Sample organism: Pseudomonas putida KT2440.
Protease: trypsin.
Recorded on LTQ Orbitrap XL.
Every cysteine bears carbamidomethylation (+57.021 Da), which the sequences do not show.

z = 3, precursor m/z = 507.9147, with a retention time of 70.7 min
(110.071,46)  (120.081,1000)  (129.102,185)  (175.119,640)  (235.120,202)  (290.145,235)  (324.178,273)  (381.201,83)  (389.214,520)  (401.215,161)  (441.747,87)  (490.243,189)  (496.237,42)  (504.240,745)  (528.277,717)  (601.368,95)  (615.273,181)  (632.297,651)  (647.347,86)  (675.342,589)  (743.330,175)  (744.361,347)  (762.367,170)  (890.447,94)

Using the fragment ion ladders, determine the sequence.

Neutral precursor mass: 1520.722 Da, from m/z 507.9147 at charge 3+.

y-ion ladder, read starting at the C-terminus, from H2O plus a proton (19.018):
y1 175.119: +156.101 = R
y2 290.145: +115.026 = D
y3 389.214: +99.069 = V
y4 504.240: +115.026 = D
y5 632.297: +128.057 = Q
Intact peptide (MH+) less the final y ion: 889.43 = a gap, not read here

b series from the N-terminal end, starting value H+ (1.007):
b? 528.277: +527.270 = a gap, not read here
b? 675.342: +147.065 = F
b? 762.367: +87.025 = S

The complement of y 632.297 lies 128.07 from b 762.367: Q

The steps fix <gap 527.270>FSQQDVDR, where a mass stands for residues that they leave open.

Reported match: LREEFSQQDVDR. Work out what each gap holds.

LREE weighs 527.270, for the gap of 527.270.
Whole peptide: calculated 1520.722 Da, measured 1520.722.

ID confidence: near certain
Annotated peaks: 175.119: y1 | 290.145: y2 | 389.214: y3 | 504.240: y4 | 632.297: y5 | 528.277: b4 | 675.342: b5 | 762.367: b6 | 615.273: y5-17 | 743.330: y6-17 | 744.361: b6-18 | 647.347: a5 | 120.081: F immonium